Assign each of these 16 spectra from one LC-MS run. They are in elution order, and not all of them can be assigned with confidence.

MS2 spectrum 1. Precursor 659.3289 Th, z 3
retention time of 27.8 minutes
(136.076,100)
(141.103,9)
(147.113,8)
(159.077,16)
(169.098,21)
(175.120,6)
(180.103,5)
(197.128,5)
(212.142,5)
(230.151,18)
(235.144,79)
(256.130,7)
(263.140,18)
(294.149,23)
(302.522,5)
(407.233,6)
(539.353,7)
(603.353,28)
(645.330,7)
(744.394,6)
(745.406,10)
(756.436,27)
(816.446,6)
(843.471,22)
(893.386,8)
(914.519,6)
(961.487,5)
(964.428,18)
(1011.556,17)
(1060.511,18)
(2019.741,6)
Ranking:
* YVM[+15.9949]NDVDRHGGIPVIM[+15.9949]K [low, 45%]
* YVM[+15.9949]NDVDRHGGIPVLM[+15.9949]K [low, 45%]
Fragment assignments under the best match: {"imm(Y)": 136.076, "y1": 147.113, "int PV": 197.128, "y2-CH4SO": 230.151, "a2": 235.144, "b2": 263.140, "y2": 294.149, "y3": 407.233, "y5-CH4SO": 539.353, "y5": 603.353, "y7-NH3": 756.436}

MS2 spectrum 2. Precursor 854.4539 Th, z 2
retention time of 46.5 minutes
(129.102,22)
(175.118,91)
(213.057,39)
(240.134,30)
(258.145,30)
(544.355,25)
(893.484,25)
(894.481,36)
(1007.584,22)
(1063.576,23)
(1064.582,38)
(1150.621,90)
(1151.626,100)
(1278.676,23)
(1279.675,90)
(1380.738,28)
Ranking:
* LSGATGASGLSFDQLKR [high, 90%]
Fragment assignments: {"y1": 175.118, "b3-H2O": 240.134, "b3": 258.145, "y4": 544.355, "y7": 893.484, "y9": 1063.576, "y10": 1150.621, "y10 isotope": 1151.626, "y12": 1278.676}

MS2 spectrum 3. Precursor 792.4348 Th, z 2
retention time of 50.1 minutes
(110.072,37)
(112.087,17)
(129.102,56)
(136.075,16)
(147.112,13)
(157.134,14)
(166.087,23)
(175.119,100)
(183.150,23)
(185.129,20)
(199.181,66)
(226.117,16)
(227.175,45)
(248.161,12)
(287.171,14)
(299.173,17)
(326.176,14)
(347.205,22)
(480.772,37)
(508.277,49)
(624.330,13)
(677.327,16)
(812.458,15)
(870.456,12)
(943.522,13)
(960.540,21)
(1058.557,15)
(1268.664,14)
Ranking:
* LANPLDGQAPYLRR [high, 90%]
Source protein: Phenylalanine--tRNA ligase beta subunit (pheT, A0AAJ5VDG8)
Fragment assignments: {"imm(R-NH3)": 112.087, "imm(Y)": 136.075, "a2": 157.134, "y1": 175.119, "b2": 185.129, "b3": 299.173, "y8²⁺": 480.772, "b6": 624.330, "y8-NH3": 943.522, "y8": 960.540, "y11-NH3": 1268.664}

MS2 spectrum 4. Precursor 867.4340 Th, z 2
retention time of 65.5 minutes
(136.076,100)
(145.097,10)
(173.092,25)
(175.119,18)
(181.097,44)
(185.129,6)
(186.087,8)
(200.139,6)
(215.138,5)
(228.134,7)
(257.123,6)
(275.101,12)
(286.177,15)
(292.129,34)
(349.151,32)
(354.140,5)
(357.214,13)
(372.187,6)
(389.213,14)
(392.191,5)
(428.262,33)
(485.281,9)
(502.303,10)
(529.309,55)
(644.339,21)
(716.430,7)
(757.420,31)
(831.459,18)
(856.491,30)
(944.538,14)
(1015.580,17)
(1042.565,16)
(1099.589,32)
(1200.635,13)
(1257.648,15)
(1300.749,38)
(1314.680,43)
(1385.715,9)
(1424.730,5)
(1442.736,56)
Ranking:
* YQGAGGTGWVIDTPGVR [very high, 99%]
Fragment assignments: {"imm(Y)": 136.076, "y1": 175.119, "int QG": 186.087, "int QGA": 257.123, "b2-NH3": 275.101, "b2": 292.129, "b3": 349.151, "y4": 428.262, "y5": 529.309, "y6": 644.339, "y7": 757.420, "y8": 856.491, "y9": 1042.565, "y10": 1099.589, "y11": 1200.635, "y12": 1257.648, "y13": 1314.680, "y14": 1385.715, "y15-H2O": 1424.730, "y15": 1442.736}

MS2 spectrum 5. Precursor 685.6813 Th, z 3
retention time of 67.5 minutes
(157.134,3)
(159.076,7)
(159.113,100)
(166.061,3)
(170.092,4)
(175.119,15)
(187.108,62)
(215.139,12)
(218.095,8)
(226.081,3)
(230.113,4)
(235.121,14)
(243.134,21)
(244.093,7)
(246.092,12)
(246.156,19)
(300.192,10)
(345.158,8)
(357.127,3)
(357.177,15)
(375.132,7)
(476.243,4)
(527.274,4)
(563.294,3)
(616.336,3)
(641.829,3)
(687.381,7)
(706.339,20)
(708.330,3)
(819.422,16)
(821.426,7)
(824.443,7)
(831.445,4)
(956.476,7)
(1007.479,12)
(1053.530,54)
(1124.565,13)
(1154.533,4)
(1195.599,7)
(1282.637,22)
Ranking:
* SVLENMVSAAPHITETEAR [high, 90%]
Fragment assignments: {"int SA": 159.076, "a2": 159.113, "y1": 175.119, "b2": 187.108, "int IT": 215.139, "int NM-CO": 218.095, "int EN-H2O": 226.081, "y4-NH3²⁺": 230.113, "int PH": 235.121, "int LE": 243.134, "int EN": 244.093, "int NM": 246.092, "y2": 246.156, "b3": 300.192, "y6-NH3²⁺": 345.158, "int LEN": 357.177, "int ENM": 375.132, "y4": 476.243, "y9²⁺": 527.274, "y12²⁺": 641.829, "y6": 706.339, "y7": 819.422, "y8": 956.476, "y9": 1053.530, "y10": 1124.565, "y11": 1195.599, "y12": 1282.637}

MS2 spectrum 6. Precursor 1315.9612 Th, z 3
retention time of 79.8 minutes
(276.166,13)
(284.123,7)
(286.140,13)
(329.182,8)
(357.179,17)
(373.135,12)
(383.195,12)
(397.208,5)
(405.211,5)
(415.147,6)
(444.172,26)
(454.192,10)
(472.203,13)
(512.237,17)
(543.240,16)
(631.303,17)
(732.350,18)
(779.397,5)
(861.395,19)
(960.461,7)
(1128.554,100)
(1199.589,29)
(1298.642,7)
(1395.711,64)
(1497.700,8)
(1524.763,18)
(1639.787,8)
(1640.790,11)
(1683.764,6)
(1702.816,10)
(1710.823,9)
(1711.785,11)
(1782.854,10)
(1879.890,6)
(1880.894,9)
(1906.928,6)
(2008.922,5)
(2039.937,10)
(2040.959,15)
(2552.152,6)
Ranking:
* DAAVDAPSDDIVEERVVEEPVADEPVAPAVETPEETR [high, 90%]
Fragment assignments: {"y2": 276.166, "int DAP": 284.123, "int AVD": 286.140, "a4": 329.182, "b4": 357.179, "int VDAP": 383.195, "int EPVA": 397.208, "y3": 405.211, "int PSDD": 415.147, "b5-H2O": 454.192, "b5": 472.203, "int PVADE": 512.237, "b6": 543.240, "y5": 631.303, "y6": 732.350, "y7": 861.395, "y8": 960.461, "y10": 1128.554, "y11": 1199.589, "y13": 1395.711, "y14": 1524.763, "y15": 1639.787, "y15 isotope": 1640.790, "y16": 1710.823, "y18": 1906.928, "b19": 2039.937}

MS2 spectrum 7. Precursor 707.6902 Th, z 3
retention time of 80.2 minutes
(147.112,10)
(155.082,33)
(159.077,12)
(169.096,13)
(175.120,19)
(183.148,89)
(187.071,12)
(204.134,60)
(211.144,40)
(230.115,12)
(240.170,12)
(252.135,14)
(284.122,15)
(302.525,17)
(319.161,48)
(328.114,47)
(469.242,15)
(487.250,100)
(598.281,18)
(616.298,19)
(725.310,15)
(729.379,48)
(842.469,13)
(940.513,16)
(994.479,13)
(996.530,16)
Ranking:
* VGLPDDPATQMGPIIEPADGK [high, 90%]
Fragment assignments: {"y1": 147.112, "int GP": 155.082, "int AD-CO": 159.077, "int PA": 169.096, "int LP-CO": 183.148, "int AD": 187.071, "y2": 204.134, "int LP": 211.144, "int TQ": 230.115, "int DPA": 284.122, "y3": 319.161, "int PDD": 328.114, "y5-H2O": 469.242, "y5": 487.250, "y6-H2O": 598.281, "y6": 616.298, "y7": 729.379, "y8": 842.469, "b10": 994.479, "y10": 996.530}

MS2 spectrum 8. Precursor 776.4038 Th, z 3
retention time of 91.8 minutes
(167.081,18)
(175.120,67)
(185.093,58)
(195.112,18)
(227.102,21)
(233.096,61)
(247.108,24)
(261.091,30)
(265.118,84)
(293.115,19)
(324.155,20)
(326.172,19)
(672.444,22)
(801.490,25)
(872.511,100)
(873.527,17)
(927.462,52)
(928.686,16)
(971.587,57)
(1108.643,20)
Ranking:
* EYPPEVYGGAGVHVAELVTALR [high, 90%]
Fragment assignments: {"y1": 175.120, "int PP": 195.112, "int PE": 227.102, "a2": 265.118, "b2": 293.115, "int PPE": 324.155, "int PEV": 326.172, "y6": 672.444, "y7": 801.490, "y8": 872.511, "y9": 971.587, "y10": 1108.643}

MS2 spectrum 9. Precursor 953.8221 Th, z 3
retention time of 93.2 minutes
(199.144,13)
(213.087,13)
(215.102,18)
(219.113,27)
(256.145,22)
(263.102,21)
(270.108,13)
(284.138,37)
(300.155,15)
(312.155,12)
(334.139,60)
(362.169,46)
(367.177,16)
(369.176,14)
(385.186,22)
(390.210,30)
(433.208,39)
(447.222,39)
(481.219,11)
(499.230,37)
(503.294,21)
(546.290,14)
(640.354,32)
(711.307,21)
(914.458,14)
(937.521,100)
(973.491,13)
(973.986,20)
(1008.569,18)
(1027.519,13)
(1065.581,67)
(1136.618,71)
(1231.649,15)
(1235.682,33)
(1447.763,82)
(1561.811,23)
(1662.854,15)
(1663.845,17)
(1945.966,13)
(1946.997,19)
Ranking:
* VDFALDGPVPWTNPDVAGAPTVHLGGTR [very high, 99%]
Fragment assignments: {"int PD": 213.087, "b2": 215.102, "int FA": 219.113, "int PW-CO": 256.145, "int DF": 263.102, "int DGP": 270.108, "int PW": 284.138, "int ALD": 300.155, "int PDV": 312.155, "int DFA": 334.139, "b3": 362.169, "int PWT-H2O": 367.177, "int DGPV": 369.176, "int PWT": 385.186, "y4": 390.210, "b4": 433.208, "int DFAL": 447.222, "int PWTN": 499.230, "y5": 503.294, "b5": 546.290, "y6": 640.354, "int PWTNPD": 711.307, "b9": 914.458, "y9": 937.521, "y19²⁺": 973.491, "y19²⁺ isotope": 973.986, "y10": 1008.569, "y11": 1065.581, "y12": 1136.618, "y13": 1235.682, "y15": 1447.763, "y16": 1561.811, "y17": 1662.854, "y17 isotope": 1663.845, "y19": 1945.966}

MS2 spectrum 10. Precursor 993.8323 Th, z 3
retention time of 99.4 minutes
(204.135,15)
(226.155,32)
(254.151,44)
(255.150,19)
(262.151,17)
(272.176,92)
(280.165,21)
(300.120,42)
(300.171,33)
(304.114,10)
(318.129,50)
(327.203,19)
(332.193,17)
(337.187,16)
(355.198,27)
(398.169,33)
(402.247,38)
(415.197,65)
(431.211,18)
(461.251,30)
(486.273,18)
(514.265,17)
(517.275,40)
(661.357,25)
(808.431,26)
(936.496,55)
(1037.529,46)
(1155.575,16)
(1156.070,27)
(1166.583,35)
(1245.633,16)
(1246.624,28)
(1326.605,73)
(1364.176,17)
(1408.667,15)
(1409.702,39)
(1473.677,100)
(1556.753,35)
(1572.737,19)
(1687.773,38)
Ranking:
* GPVTSDLGFEEAGVTLDRGFVTVDDNLR [low, 60%]
Fragment assignments: {"a3": 226.155, "b3": 254.151, "a4": 327.203, "b4-H2O": 337.187, "b4": 355.198, "y3": 402.247, "y4": 517.275, "y21²⁺": 1155.575, "y21²⁺ isotope": 1156.070}

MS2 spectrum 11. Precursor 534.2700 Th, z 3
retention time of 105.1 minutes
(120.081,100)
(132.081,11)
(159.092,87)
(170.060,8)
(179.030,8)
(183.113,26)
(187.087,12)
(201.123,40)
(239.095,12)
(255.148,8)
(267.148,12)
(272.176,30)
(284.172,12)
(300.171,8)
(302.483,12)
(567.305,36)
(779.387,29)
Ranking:
* EVWIFFPDPWHK [high, 90%]
Source protein: tRNA (guanine-N(7)-)-methyltransferase (trmB, A0AAJ5V6S3)
Fragment assignments: {"imm(F)": 120.081, "imm(W)": 159.092, "a2": 201.123, "y2-NH3": 267.148, "int WI-CO": 272.176, "y2": 284.172, "int WI": 300.171, "y4": 567.305, "y6": 779.387}

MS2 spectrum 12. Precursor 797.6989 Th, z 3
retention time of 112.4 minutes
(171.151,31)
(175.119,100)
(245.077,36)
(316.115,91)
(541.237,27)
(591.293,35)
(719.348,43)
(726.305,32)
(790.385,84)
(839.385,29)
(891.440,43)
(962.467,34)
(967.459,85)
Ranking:
* DGWMHVLQFADEATAQGLMDR [high, 90%]
Fragment assignments: {"y1": 175.119, "int DE": 245.077, "int ADE": 316.115, "y5": 591.293, "y6": 719.348, "b6": 726.305, "y7": 790.385, "b7": 839.385, "y8": 891.440, "y9": 962.467, "b8": 967.459}

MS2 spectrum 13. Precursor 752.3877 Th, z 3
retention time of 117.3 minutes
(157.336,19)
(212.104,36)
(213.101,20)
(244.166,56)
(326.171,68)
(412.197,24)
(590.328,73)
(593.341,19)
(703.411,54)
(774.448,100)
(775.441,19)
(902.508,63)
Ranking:
* FGSDAPVAPLDPWQAISAAVSR [low, 60%]
Fragment assignments: {"int PLD": 326.171, "int PWQ": 412.197, "y6": 590.328, "y7": 703.411, "y8": 774.448, "y9": 902.508}

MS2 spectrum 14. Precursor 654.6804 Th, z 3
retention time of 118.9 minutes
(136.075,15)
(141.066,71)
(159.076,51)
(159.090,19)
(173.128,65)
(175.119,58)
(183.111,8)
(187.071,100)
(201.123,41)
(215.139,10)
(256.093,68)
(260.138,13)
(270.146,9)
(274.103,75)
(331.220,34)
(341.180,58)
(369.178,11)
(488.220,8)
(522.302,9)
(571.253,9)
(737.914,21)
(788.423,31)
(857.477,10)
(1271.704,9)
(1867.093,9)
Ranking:
* ADSLTWSDVLTSLLERR [high, 90%]
Source protein: Anthranilate phosphoribosyltransferase (trpD1, A0A4Y4B3H3)
Fragment assignments: {"a2": 159.076, "imm(W)": 159.090, "int SL-CO": 173.128, "y1": 175.119, "int SL-H2O": 183.111, "b2": 187.071, "int SL": 201.123, "int LT": 215.139, "b3-H2O": 256.093, "b3": 274.103, "y2": 331.220, "b4-H2O": 369.178, "y12²⁺": 737.914, "y13²⁺": 788.423, "y7-NH3": 857.477, "y11-NH3": 1271.704}

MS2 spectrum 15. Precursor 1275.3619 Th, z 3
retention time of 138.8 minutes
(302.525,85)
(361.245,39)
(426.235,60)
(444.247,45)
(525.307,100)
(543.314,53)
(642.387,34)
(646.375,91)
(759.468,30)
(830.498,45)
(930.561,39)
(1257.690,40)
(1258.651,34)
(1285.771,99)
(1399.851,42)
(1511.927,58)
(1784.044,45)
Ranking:
* TLASAVVDSKGEVLAEAGEDVGDVLIDKLVALGVETIK [high, 90%]
Fragment assignments: {"y3": 361.245, "b5-H2O": 426.235, "b5": 444.247, "b6-H2O": 525.307, "b6": 543.314, "b7": 642.387, "y6": 646.375, "y7": 759.468, "y8": 830.498, "b13": 1257.690, "y12": 1285.771, "y14": 1511.927}

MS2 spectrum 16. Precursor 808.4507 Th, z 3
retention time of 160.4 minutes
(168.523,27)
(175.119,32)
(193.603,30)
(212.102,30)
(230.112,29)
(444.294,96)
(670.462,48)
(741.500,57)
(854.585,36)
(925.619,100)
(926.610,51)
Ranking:
* AGTLPDALVC[+57.0215]ASDQVAIALIGVLR [high, 90%]
Fragment assignments: {"y1": 175.119, "b3-H2O": 212.102, "b3": 230.112, "y4": 444.294, "y6": 670.462, "y7": 741.500, "y8": 854.585, "y9": 925.619}

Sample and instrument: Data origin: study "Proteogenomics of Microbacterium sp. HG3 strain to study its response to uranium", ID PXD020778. The sample was taken from Microbacterium sp. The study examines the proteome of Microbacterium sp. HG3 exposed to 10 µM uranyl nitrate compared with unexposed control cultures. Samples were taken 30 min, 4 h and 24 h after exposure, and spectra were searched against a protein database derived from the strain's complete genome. The sample: strain: HG3. Protease for the digest: trypsin. The peptides were measured on Q Exactive HF.